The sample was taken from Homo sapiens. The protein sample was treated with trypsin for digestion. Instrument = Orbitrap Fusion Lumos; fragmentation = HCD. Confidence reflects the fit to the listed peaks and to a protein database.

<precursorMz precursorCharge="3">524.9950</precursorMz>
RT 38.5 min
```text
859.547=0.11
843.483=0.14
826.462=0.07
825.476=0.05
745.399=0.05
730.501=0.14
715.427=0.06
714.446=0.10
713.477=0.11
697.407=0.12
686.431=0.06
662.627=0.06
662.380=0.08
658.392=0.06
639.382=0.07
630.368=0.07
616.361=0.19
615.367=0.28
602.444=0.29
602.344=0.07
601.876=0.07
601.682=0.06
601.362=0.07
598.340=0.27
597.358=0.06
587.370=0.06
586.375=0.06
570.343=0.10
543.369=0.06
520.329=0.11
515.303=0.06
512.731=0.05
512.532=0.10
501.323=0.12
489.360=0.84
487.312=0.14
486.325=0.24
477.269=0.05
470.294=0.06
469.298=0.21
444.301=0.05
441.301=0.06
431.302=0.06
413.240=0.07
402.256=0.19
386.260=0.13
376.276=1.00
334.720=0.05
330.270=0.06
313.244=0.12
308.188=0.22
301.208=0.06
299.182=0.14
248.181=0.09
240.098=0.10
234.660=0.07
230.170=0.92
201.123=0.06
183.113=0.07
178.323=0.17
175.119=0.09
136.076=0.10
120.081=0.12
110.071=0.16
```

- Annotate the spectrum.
  y1 = 376.28 | intact tag = 230.17 | y2 = 489.36 | y3 = 602.44 | b3 = 615.37 | b3-NH3 = 598.34 | b2 = 486.33 | b3 2+ = 308.19 | b2-NH3 = 469.30 | b5 = 843.48 | internal K(tmt)E = 487.31 | b3-H2O 2+ = 299.18 | y4 = 730.50 | b4-NH3 = 697.41 | y4-NH3 = 713.48 | y5 = 859.55 | b5-H2O 2+ = 413.24 | b2-H2O 2+ = 234.66 | b3-H2O = 597.36 | internal K(tmt)EV = 586.38 | a3 = 587.37 | b5-H2O = 825.48 | b6-H2O 2+ = 477.27

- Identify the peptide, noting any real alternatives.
  QK(tmt)EVEQLIK(tmt)
Match confidence: very high

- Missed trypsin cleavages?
  Missed sites: 1, after K2.

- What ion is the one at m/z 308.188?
  For m/z 308.188, the assignment is b3 2+: the first 3 residues (QKE), charge 2+.

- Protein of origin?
  Proteasome subunit alpha type-4 (PSMA4, P25789), residues 230 to 238.